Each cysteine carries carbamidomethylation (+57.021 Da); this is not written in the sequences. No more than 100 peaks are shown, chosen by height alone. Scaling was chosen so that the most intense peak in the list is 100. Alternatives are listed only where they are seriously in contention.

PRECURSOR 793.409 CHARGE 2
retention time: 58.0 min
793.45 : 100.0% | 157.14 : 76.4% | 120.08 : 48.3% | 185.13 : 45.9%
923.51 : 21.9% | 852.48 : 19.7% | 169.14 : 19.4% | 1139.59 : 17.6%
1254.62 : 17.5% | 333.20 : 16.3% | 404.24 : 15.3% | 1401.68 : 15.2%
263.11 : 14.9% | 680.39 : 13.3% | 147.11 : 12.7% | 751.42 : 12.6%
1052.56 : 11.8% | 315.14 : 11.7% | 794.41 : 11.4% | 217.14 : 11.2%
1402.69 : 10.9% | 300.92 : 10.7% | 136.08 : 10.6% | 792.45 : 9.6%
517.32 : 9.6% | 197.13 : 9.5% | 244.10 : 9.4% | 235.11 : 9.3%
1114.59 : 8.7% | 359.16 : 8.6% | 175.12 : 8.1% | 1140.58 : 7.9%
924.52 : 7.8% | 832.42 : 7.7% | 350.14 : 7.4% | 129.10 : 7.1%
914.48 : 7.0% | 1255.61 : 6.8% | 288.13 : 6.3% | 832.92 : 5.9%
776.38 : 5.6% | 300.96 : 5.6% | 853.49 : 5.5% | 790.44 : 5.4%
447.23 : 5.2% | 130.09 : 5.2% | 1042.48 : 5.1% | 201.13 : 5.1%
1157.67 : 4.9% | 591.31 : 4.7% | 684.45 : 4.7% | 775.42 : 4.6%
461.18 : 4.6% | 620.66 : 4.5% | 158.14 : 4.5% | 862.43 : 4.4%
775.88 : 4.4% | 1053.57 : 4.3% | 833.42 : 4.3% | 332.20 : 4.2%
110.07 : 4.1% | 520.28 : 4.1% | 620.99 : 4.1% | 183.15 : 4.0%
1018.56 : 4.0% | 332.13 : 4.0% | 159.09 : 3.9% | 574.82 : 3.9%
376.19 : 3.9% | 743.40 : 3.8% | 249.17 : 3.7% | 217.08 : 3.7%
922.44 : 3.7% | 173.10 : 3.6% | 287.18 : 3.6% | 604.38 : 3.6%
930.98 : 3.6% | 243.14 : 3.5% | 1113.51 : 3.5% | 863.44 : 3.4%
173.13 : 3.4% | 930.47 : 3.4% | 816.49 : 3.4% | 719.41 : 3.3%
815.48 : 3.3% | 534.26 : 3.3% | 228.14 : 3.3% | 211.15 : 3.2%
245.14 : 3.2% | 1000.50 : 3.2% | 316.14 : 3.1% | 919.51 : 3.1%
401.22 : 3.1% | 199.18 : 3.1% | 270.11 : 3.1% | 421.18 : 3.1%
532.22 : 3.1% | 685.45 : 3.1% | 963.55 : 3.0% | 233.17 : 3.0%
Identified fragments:
147.11  y(1)
333.20  y(2)
404.24  y(3)
517.32  y(4)
680.39  y(5)
751.42  y(6)
852.48  y(7)
923.51  y(8)
1052.56  y(9)
1139.59  y(10)
1254.62  y(11)
1401.68  y(12)
185.13  b(2)
332.20  b(3)
447.23  b(4)
534.26  b(5)
129.10  y(1)-18
130.09  y(1)-17
157.14  a(2)
173.10  int. AT
217.08  int. SE
235.11  int. AY
263.11  int. FD
270.11  int. SEA-18
288.13  int. SEA
332.13  int. FDS-18
350.14  int. FDS
376.19  int. IFD
120.08  imm(F)
136.08  imm(Y)
159.09  imm(W)
158.14  a(2) 13C
924.52  y(8) 13C
1053.57  y(9) 13C
1402.69  y(12) 13C
Leading candidate: AIFDSEATAYLAWK 0.99
Mods: none | Molecular formula: C75H108N16O22 | Theoretical neutral mass: 1584.7824 Da | Matched intensity: 52% | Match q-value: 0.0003 | Source protein: DNA polymerase III PolC-type (polC, A0A1D2JQL0) | Position in protein: 568-581 | Taxon: Brochothrix thermosphacta

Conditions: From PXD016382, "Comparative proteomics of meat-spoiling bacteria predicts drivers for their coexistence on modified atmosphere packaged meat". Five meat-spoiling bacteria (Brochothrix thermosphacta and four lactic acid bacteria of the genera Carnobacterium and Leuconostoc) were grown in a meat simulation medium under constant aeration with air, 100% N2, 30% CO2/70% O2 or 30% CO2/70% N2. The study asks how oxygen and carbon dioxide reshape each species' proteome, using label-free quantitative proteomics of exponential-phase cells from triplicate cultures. Recorded for this sample: material: bacterial cells; medium: meat simulation medium; time: exponential growth phase. The proteins were cleaved with trypsin. Spectra from Q Exactive HF-X, fragmentation method HCD.